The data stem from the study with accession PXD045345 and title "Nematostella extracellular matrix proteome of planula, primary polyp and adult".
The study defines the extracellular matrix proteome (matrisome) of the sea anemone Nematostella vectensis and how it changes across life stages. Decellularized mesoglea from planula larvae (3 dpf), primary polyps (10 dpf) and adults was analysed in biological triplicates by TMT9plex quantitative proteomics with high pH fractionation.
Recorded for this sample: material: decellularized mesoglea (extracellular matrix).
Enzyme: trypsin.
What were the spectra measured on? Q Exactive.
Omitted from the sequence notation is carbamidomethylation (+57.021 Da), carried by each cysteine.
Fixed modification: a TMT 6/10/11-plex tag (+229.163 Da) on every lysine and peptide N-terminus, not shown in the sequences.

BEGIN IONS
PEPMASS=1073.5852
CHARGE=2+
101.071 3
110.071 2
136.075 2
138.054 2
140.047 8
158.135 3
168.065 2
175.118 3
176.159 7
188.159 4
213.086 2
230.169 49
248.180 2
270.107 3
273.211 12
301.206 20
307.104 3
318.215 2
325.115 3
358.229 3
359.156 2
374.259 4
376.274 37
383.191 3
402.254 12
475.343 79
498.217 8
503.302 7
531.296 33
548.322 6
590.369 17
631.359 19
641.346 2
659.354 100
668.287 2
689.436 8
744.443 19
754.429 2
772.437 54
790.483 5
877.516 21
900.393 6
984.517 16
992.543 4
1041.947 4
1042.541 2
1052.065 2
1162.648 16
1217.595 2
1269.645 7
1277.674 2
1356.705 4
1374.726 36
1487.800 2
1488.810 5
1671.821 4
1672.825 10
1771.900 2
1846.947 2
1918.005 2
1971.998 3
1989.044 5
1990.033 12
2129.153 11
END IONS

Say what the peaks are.
101.071 [immonium Q]; 213.086 [PD internal]; 230.169 [whole tag]; 270.107 [PDG internal]; 273.211 [a1]; 301.206 [b1]; 359.156 [TEQ internal]; 374.259 [a2]; 376.274 [y1]; 383.191 [IPDG internal]; 402.254 [b2]; 475.343 [y2]; 498.217 [PDGLD internal]; 503.302 [a3]; 531.296 [b3]; 590.369 [y3]; 631.359 [a4]; 641.346 [b4-H2O]; 659.354 [b4]; 689.436 [y4]; 744.443 [a5]; 754.429 [b5-H2O]; 772.437 [b5]; 790.483 [y5]; 877.516 [y6]; 984.517 [b7]; 992.543 [y7]; 1162.648 [y9]; 1269.645 [b10]; 1277.674 [y10]; 1374.726 [y11]; 1487.800 [y12]; 1671.821 [b14]

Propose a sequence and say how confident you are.
ATEQIPDGLDSTVDVK [very strong]

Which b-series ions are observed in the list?
b1, b2, b3, b4, b5, b7, b10 and b14.

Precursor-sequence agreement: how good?
Calculated m/z: 1073.5858; error: -0.6 ppm.